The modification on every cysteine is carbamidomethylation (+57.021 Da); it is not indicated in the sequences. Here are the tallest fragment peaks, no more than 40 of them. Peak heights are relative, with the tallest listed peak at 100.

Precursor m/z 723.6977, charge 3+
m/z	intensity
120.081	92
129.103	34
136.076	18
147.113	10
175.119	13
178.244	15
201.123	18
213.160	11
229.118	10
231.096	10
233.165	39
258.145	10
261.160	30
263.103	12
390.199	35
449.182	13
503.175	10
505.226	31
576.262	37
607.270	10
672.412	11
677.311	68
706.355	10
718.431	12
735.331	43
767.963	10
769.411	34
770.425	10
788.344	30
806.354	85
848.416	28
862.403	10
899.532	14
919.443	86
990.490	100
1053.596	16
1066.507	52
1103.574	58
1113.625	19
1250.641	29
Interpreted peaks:
147.113: y1
390.199: y3
505.226: y4
576.262: y5
677.311: y6
806.354: y7
1066.507: y9
258.145: b2
607.270: b5
735.331: b6
848.416: b7
990.490: b9
1103.574: b10
1250.641: b11
129.103: y1-H2O
788.344: y7-H2O
231.096: internal-ET
233.165: internal-IF-CO
261.160: internal-IF
120.081: imm. F
136.076: imm. Y
Interpretation: KEGYEQIAAIFLETADNEK
Assignment confidence: 0.99
Not ruled out: n/a
Chemical formula: C96H149N23O34; Theoretical neutral mass: 2168.0637 Da; Bonds covered: 13 of 18

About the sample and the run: organism=Moorella thermoacetica ATCC 39073. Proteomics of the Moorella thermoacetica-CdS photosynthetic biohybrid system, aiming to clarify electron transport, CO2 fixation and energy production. The sample: strain: ATCC 39073. Enzyme: trypsin. Which instrument and fragmentation? Orbitrap Fusion Lumos and HCD.